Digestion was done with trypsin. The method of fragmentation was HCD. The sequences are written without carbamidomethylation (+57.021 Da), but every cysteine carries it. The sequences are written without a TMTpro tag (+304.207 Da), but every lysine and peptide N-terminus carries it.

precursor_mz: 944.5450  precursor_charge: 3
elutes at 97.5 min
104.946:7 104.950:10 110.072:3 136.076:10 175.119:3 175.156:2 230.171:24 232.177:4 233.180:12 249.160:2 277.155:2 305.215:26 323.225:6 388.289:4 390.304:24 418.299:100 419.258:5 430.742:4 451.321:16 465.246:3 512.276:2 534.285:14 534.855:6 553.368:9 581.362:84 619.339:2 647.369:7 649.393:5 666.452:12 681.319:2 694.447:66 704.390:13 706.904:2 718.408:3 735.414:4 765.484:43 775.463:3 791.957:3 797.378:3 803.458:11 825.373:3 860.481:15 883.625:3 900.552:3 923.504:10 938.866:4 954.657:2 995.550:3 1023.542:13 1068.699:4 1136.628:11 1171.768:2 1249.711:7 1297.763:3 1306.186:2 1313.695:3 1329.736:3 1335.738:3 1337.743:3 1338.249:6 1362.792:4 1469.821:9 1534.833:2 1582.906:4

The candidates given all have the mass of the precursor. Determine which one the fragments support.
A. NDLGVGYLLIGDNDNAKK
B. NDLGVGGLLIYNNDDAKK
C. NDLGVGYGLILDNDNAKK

A fits best. Matched b and y fragment ions: 23 for A, 10 for B and 16 for C.

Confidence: confident
Annotation:
451.321 y1+
883.625 y2+
954.657 y3+
1068.699 y4+
534.855 y4++
1297.763 y6+
649.393 y6++
706.904 y7++
1469.821 y8+
735.414 y8++
1582.906 y9+
791.957 y9++
419.258 b1+
534.285 b2+
647.369 b3+
704.390 b4+
803.458 b5+
860.481 b6+
1023.542 b7+
1136.628 b8+
1249.711 b9+
1362.792 b10+
1534.833 b12+
775.463 a5+
995.550 a7+
938.866 p-NH3+++
136.076 immonium Y
305.215 tag ion